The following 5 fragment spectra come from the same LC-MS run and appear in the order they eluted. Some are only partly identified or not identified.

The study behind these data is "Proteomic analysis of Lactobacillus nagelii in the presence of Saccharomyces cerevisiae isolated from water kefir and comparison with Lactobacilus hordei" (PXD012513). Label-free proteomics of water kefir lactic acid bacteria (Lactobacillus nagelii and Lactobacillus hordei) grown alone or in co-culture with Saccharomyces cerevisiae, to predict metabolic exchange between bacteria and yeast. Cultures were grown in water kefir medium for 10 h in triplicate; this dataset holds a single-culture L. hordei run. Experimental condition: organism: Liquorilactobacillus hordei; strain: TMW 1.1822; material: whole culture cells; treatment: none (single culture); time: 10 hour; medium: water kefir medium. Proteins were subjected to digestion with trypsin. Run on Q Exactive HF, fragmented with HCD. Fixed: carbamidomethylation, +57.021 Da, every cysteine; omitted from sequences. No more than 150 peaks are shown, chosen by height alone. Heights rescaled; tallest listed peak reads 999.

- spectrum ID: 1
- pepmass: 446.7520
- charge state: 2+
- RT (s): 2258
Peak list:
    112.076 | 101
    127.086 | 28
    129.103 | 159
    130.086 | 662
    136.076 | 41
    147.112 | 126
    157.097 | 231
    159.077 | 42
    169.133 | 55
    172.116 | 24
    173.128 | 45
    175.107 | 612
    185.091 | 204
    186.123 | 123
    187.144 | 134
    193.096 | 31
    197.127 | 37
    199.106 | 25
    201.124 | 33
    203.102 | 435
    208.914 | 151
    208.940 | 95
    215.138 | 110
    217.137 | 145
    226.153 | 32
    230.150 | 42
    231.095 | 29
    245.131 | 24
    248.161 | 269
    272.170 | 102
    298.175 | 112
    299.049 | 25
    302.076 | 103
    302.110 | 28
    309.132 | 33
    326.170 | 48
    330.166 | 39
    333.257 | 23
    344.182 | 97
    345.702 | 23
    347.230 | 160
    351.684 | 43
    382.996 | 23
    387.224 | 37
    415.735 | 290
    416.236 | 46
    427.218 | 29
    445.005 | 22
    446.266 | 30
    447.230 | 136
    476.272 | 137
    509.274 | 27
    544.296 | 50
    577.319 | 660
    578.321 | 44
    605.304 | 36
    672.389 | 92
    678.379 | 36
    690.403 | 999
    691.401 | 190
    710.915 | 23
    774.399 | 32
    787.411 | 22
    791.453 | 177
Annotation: 129.10 = y1-H2O; 130.09 = y1-NH3; 147.11 = y1; 187.14 = a2; 197.13 = b2-H2O; 215.14 = b2; 230.15 = y2-H2O; 248.16 = y2; 298.18 = b3-H2O; 330.17 = internal TDL; 476.27 = y4; 577.32 = y5; 578.32 = y5 13C; 678.38 = y6
Hits:
* LTTTDLTK [good]
Observed mass: 891.489 Da; Order taken from the database: L1-T2, D5-L6

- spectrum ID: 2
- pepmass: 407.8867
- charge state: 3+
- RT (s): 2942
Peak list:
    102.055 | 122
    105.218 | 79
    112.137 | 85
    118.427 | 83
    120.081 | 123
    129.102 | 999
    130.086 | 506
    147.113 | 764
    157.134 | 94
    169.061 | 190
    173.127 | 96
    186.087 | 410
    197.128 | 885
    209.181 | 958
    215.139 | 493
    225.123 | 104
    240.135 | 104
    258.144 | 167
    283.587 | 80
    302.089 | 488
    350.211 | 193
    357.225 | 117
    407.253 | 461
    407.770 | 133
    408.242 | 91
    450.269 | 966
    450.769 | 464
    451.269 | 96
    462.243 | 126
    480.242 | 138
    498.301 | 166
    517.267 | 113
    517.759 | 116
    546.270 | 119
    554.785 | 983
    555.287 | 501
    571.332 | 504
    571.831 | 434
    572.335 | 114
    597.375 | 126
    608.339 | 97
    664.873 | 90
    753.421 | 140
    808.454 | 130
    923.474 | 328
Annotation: 102.06 = E immonium; 120.08 = F immonium; 129.10 = y1-H2O; 130.09 = y1-NH3; 147.11 = y1; 258.14 = y2-H2O; 462.24 = y8++; 480.24 = y4; 517.27 = y9-H2O++; 517.76 = y9-NH3++; 546.27 = y10-NH3++; 554.79 = y10++; 555.29 = y10++ 13C; 608.34 = y5; 808.45 = y7; 923.47 = y8
Hits:
* IGQDSIKGFEK [firm]
Observed mass: 1220.638 Da; Order taken from the database: G2-Q3, S5-I6, G8-E10

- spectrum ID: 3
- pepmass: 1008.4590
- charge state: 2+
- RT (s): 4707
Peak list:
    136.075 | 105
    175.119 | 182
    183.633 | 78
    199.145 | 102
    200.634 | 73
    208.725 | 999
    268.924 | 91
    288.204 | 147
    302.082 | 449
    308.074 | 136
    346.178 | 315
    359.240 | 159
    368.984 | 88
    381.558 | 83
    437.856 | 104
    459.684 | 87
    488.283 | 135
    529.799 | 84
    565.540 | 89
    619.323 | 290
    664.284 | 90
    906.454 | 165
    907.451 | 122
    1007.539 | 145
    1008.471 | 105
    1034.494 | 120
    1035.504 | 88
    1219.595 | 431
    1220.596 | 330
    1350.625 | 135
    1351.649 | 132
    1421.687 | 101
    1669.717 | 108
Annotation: -
Hits: no reliable match
Observed mass: 2014.903 Da

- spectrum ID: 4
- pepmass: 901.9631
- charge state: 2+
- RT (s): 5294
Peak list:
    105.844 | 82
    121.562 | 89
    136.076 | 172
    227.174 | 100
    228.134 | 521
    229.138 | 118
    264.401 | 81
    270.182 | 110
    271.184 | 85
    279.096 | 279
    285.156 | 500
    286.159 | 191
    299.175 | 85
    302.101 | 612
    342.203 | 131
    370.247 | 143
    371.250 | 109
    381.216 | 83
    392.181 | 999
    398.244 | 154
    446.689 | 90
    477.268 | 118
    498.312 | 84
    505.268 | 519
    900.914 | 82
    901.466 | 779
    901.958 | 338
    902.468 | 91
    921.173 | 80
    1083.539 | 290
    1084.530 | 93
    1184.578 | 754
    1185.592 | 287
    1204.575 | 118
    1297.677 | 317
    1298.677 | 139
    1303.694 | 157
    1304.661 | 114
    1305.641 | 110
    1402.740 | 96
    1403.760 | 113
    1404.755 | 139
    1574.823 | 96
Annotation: -
Hits: none found
Observed mass: 1801.912 Da

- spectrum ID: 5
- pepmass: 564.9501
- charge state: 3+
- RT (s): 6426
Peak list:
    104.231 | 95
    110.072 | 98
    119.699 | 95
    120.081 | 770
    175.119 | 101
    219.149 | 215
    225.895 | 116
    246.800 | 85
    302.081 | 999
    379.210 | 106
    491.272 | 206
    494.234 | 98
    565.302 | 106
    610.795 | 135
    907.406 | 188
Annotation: 110.07 = H immonium; 120.08 = F immonium; 175.12 = y1; 219.15 = a2; 379.21 = y3; 494.23 = y4; 907.41 = y7
Hits:
* VFPESLLHFEDFGR [good]
Observed mass: 1691.828 Da; Order taken from the database: V1-L7, H8-E10, F12-G13